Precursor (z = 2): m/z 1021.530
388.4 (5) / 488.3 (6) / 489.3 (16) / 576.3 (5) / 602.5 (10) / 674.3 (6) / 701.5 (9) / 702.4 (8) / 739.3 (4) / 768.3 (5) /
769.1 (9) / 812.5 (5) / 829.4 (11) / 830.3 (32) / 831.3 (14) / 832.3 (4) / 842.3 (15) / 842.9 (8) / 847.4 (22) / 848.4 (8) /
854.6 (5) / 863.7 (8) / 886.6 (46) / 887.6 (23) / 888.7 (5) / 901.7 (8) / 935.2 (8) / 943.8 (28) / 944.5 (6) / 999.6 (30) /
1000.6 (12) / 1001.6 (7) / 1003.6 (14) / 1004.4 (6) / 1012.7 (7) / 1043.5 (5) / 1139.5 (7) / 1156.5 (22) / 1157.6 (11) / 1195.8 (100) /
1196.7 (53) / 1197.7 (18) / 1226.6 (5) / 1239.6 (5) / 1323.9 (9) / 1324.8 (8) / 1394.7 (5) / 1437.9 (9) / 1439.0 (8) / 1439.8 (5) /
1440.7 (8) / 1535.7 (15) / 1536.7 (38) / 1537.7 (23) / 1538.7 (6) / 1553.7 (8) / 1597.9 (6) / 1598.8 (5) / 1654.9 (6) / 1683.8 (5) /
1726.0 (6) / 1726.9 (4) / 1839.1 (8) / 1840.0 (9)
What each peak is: 388.4 (y4), 489.3 (y5 +T), 602.5 (y6 +I), 701.5 (y7 +V), 886.6 (y9 +GQ), 999.6 (y10 +I), 1195.8 (y12 +PV), 1323.9 (y13 +Q), 1437.9 (y14 +N), 1597.9 (y15 +C(+57.02)), 863.7 (y17++ +GA), 943.8 (y18++ +C(+57.02)), 847.4 (b8), 1043.5 (b10 +PV), 1156.5 (b11 +I), 1440.7 (b14 +GQV), 1553.7 (b15 +I), 1654.9 (b16 +T), 1839.1 (b18 +AL), 812.5 (y8-NH3), 854.6 (y17-H2O++), 829.4 (b8-H2O), 830.3 (b8-NH3), 1139.5 (b11-NH3), 1535.7 (b15-H2O), 1536.7 (b15-NH3), 1012.7 (precursor-H2O++), 831.3 (b8-NH3 M+1), 848.4 (b8 M+1), 887.6 (y9 M+1), 1000.6 (y10 M+1), 1157.6 (b11 M+1), 1196.7 (y12 M+1), 1324.8 (y13 M+1), 1439.0 (y14 M+1), 1537.7 (b15-NH3 M+1), 1598.8 (y15 M+1), 1840.0 (b18 M+1)
First choice: GVC(+57.02)GAC(+57.02)NQPVIGQVITALGK (0.99)
PTMs: carbamidomethylation on C3 and carbamidomethylation on C6; Elemental formula: C86H148N26O27S2; Intensity explained: 78%; Backbone bonds with an ion: 13 of 19; Neutral mass: 2041.045 Da

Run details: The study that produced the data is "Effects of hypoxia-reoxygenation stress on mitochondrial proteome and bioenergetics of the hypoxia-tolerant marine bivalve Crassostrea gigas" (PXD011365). Sampled organism(s): Magallana gigas. Sample details: material: gill mitochondria; extract: phosphoprotein-enriched mitochondrial proteins. The sample was digested using trypsin. Fragment masses are of low resolution, good to about 0.5 m/z.